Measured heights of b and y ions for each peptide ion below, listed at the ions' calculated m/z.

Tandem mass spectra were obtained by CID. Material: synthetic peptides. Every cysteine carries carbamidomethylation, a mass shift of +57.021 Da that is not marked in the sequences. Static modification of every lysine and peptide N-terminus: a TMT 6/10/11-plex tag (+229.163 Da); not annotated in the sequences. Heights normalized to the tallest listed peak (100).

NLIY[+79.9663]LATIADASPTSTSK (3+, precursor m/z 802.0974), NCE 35
[344.213, 1] (b1)
[376.276, 27] (y1)
[425.248, 16] (y6^2)
[457.297, 2] (b2)
[463.308, 28] (y2)
[468.764, 8] (y7^2)
[504.282, 2] (y8^2)
[561.796, 2] (y9^2)
[564.355, 13] (y3)
[570.381, 4] (b3)
[597.314, 74] (y10^2)
[651.387, 12] (y4)
[653.856, 4] (y11^2)
[704.380, 4] (y12^2)
[739.899, 6] (y13^2)
[752.435, 15] (y5)
[813.411, 13] (b4)
[849.488, 100] (y6)
[917.956, 6] (y15^2)
[926.495, 6] (b5)
[936.520, 43] (y7)
[974.497, 3] (y16^2)
[997.532, 18] (b6)
[1007.557, 10] (y8)
[1031.040, 3] (y17^2)
[1098.580, 8] (b7)
[1122.584, 8] (y9)
[1193.621, 12] (y10)
[1211.664, 15] (b8)
[1282.701, 8] (b9)
[1397.728, 3] (b10)
[1468.765, 7] (b11)
[1555.797, 8] (b12)

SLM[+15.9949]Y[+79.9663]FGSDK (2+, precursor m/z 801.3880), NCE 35
[317.202, 14] (b1)
[376.276, 100] (y1)
[430.286, 19] (b2)
[491.303, 6] (y2)
[513.231, 6] (y6^2)
[577.322, 8] (b3)
[578.335, 10] (y3)
[586.748, 2] (y7^2)
[635.356, 17] (y4)
[782.425, 20] (y5)
[820.351, 6] (b4)
[967.420, 7] (b5)
[1024.441, 8] (b6)
[1025.454, 12] (y6)
[1111.473, 1] (b7)
[1172.490, 12] (y7)
[1226.500, 92] (b8)
[1285.574, 8] (y8)

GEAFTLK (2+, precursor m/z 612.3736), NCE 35
[287.192, 13] (b1)
[376.276, 69] (y1)
[416.234, 76] (b2)
[487.271, 47] (b3)
[489.360, 40] (y2)
[590.407, 100] (y3)
[634.340, 41] (b4)
[735.387, 43] (b5)
[737.476, 53] (y4)
[808.513, 79] (y5)
[848.472, 39] (b6)
[937.556, 15] (y6)

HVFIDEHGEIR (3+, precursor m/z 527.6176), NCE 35
[175.119, 17] (y1)
[288.203, 67] (y2)
[306.167, 50] (y5^2)
[367.229, 17] (b1)
[370.688, 33] (y6^2)
[421.242, 50] (b5^2)
[428.201, 83] (y7^2)
[466.298, 50] (b2)
[474.267, 100] (y4)
[484.743, 33] (y8^2)
[485.763, 33] (b6^2)
[554.293, 50] (b7^2)
[582.804, 67] (b8^2)
[611.326, 50] (y5)
[613.366, 50] (b3)
[647.325, 100] (b9^2)
[703.867, 33] (b10^2)
[726.450, 33] (b4)
[841.477, 83] (b5)
[855.396, 33] (y7)
[970.520, 33] (b6)

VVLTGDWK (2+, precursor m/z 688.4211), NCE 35
[329.239, 21] (b1)
[376.276, 6] (y1)
[428.307, 21] (b2)
[541.391, 21] (b3)
[562.355, 100] (y2)
[642.439, 13] (b4)
[677.382, 3] (y3)
[699.460, 2] (b5)
[734.403, 14] (y4)
[814.487, 80] (b6)
[835.451, 24] (y5)
[948.535, 21] (y6)
[1000.567, 4] (b7)
[1047.604, 27] (y7)